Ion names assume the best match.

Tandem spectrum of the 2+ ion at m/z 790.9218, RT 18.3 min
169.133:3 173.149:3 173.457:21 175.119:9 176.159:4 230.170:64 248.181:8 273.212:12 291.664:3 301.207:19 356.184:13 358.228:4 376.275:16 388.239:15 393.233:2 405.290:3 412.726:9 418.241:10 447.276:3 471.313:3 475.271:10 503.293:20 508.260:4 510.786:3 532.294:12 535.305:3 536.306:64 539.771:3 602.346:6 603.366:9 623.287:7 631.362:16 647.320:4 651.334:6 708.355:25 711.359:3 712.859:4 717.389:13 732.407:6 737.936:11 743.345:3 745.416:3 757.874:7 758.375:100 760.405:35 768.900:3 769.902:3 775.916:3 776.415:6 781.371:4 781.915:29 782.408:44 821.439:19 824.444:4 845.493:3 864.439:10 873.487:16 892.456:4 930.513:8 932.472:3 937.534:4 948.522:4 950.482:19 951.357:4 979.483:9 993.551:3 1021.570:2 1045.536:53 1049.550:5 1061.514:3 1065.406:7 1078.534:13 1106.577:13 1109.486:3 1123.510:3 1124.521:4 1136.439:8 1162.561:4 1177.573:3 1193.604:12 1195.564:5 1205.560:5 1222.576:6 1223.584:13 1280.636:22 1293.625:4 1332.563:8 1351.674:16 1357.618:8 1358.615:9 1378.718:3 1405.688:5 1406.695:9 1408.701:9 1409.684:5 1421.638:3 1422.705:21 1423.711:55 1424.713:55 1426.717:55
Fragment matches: [(376.275, "y1"), (536.306, "y2"), (651.334, "y3"), (708.355, "y4"), (821.439, "y5"), (950.482, "y6"), (1049.550, "y7"), (1106.577, "y8"), (1193.604, "y9"), (1280.636, "y10"), (301.207, "b1"), (388.239, "b2"), (475.271, "b3"), (532.294, "b4"), (631.362, "b5"), (760.405, "b6"), (873.487, "b7"), (930.513, "b8"), (1045.536, "b9"), (1205.560, "b10"), (932.472, "y6-18"), (273.212, "a1"), (447.276, "a3"), (603.366, "a5"), (732.407, "a6"), (845.493, "a7"), (1177.573, "a10"), (781.915, "p-18(2+)"), (782.408, "p-17(2+)"), (230.170, "whole tag")]
Putative peptide: (tmt)-ASSGVELGDC(cam)K(tmt)
Reliability: 0.99
Mods: a TMT 6/10/11-plex tag on the N-terminus, carbamidomethylation on C10 and a TMT 6/10/11-plex tag on K11
Chemical formula: C60[13C]8H115N15[15N]2O23S
Calculated mass: 1579.8282 Da
Explained intensity: 45%
Backbone bonds with an ion: 10 of 10
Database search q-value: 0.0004
Organism: Homo sapiens
Observed mass: 1579.829 Da

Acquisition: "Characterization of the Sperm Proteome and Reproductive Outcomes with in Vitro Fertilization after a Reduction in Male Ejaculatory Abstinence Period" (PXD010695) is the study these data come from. The sample is from Homo sapiens. The sample: material: sperm from semen; clinical group: normal. Digestion protease: trypsin. Mass spectrometer Orbitrap Fusion, fragmentation HCD.